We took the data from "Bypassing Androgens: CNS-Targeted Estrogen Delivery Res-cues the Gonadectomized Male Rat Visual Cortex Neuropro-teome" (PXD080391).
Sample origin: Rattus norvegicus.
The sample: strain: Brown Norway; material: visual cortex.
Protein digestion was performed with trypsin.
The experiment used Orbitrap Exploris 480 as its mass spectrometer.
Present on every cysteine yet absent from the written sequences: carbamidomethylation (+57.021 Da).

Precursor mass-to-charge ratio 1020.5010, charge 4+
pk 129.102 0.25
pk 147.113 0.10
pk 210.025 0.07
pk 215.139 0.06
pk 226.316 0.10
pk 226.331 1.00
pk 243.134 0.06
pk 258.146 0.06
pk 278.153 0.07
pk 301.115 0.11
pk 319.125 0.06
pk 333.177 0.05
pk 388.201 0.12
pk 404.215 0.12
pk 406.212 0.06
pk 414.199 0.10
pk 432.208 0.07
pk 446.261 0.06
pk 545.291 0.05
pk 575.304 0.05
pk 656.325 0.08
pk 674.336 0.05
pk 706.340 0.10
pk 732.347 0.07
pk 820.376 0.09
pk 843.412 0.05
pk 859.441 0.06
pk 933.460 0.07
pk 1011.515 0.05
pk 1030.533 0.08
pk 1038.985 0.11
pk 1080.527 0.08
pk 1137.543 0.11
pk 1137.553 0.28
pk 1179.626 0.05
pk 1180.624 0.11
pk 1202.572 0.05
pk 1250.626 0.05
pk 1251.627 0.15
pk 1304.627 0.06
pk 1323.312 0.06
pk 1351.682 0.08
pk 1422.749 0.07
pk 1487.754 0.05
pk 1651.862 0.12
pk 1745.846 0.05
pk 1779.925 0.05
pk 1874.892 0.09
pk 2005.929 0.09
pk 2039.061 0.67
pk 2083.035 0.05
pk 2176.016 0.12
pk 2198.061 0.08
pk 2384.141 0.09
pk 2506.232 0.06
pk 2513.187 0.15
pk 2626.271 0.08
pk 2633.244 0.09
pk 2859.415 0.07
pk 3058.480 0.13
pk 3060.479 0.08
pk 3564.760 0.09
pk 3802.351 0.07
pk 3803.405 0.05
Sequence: LSQADPETQHLIIGADTIVAMEGQIMGKPCDREDALR
Est. probability: 0.90
Modified residues: only the fixed ones
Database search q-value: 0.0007
Protein match: Acetylserotonin O-methyltransferase-like (Asmtl, D4AA35)
Order not shown by the fragments: L1-D5, P6-L11, G14-I18, G23-E33, D34-R37
Peaks accounted for:
1038.985	y(18)²⁺
1202.572	b(33)³⁺
1251.627	b(24)-NH3²⁺
1745.846	y(15)
1874.892	y(16)
2005.929	y(17)
2176.016	y(19)
2633.244	y(24)
2859.415	y(26)
3564.760	y(32)
Apparently also in the isolation window: SSSGLLEWDSKSDALETLGFLNHYQMK (3+, m/z 1019.50): y(1) 147.113, y(2) 278.153, b(4) 319.125, y(3) 406.212, b(5) 432.208, b(6) 545.291, b(7) 674.336, y(6) 820.376, y(7) 933.460, y(8) 1080.527, y(9) 1137.553, y(11) 1351.682